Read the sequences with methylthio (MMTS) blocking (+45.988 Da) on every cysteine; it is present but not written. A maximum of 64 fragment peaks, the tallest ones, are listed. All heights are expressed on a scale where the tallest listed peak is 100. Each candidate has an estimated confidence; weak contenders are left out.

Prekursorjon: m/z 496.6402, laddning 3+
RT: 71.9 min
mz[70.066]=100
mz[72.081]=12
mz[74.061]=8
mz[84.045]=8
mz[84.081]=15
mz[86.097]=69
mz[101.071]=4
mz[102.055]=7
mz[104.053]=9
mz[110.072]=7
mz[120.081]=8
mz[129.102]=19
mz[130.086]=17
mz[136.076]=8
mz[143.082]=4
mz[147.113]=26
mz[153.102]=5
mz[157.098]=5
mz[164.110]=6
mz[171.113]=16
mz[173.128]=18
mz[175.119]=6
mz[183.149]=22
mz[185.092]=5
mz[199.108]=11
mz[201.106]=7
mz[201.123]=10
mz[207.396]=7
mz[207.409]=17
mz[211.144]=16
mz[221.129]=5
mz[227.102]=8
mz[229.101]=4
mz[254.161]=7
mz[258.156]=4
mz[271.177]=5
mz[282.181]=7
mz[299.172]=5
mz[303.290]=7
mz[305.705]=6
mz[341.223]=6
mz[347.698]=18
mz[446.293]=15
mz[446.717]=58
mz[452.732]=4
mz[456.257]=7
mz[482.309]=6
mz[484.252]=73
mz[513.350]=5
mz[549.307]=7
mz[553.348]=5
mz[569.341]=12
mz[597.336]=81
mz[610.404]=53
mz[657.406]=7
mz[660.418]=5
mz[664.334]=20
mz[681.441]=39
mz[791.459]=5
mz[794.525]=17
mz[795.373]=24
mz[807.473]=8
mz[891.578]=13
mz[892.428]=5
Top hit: RTPELPLAPRPLK (99%)
Mass error: +0.3 ppm | Share of listed intensity explained: 68% | Cleavages seen: 8 of 12 | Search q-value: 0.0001 | Organism: Mus musculus | Neutral mass: 1486.899 Da | Stretches of unproven order: R1-T2, P3-E4, R10-L12
Peak annotations:
* 70.066 = immonium P
* 597.336 = b5
* 484.252 = b4
* 86.097 = immonium L/I
* 610.404 = y5
* 681.441 = y6
* 147.113 = y1
* 183.149 = internal LP-CO
* 129.102 = y1-H2O
* 347.698 = b6++
* 794.525 = y7
* 130.086 = y1-NH3
* 211.144 = internal LP
* 84.081 = immonium K-NH3
* 446.293 = y8++
* 891.578 = y8
* 569.341 = a5
* 227.102 = internal PE
* 84.045 = immonium E-H2O
* 807.473 = b7
* 74.061 = y1++
* 657.406 = y12-H2O++
* 102.055 = immonium E
* 254.161 = internal PR
* 282.181 = internal PLA
* 456.257 = a4
* 305.705 = y5++
* 341.223 = y6++
* 513.350 = y4
* 299.172 = b5++
* 258.156 = b2
Probable second peptide in the scan: TPMDMGTIK (2+, m/z 497.24): b2 199.108, y5 549.307, y6 664.334, y7 795.373, y8 892.428

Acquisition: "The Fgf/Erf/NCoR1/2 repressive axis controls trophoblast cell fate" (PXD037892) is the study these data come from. Species sampled: Mus musculus. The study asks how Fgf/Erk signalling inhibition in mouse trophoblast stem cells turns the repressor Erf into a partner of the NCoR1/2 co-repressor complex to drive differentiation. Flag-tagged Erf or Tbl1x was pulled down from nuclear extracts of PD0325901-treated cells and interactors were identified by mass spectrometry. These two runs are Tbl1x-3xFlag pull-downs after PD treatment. The proteins were cleaved with trypsin. The fragments were produced by HCD.